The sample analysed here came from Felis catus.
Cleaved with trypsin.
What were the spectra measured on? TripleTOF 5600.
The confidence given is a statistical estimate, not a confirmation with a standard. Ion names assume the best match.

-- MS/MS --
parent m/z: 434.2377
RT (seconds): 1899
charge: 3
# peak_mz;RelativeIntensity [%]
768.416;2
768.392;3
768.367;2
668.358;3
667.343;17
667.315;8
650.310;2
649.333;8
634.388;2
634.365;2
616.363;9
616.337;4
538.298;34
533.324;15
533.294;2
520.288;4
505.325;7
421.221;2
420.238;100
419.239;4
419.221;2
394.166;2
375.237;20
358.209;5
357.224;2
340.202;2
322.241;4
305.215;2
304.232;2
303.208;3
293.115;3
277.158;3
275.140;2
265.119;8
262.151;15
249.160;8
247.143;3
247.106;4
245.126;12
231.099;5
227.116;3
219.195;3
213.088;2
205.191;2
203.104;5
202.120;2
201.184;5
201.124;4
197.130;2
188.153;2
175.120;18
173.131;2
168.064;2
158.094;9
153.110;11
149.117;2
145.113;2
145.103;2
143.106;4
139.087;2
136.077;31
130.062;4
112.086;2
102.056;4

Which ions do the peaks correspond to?
immonium E (102.056), immonium R-NH3 (112.086), immonium Y (136.077), y1-NH3 (158.094), y1 (175.120), internal-LS (201.124), internal-TE-CO (203.104), internal-TE-H2O (213.088), internal-TE (231.099), y2-NH3 (245.126), y2 (262.151), internal-EY-CO (265.119), internal-EY (293.115), intact tag (305.215), y3-H2O (357.224), y3-NH3 (358.209), y3 (375.237), b1 (420.238), a2 (505.325), y4-H2O (520.288), b2 (533.324), y4 (538.298), b3-H2O (616.363), b3 (634.365), y5-H2O (649.333), y5-NH3 (650.310), y5 (667.343), y6 (768.392)

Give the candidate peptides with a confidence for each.
1) [iTRAQ8plex]-DLTEYLSR, firm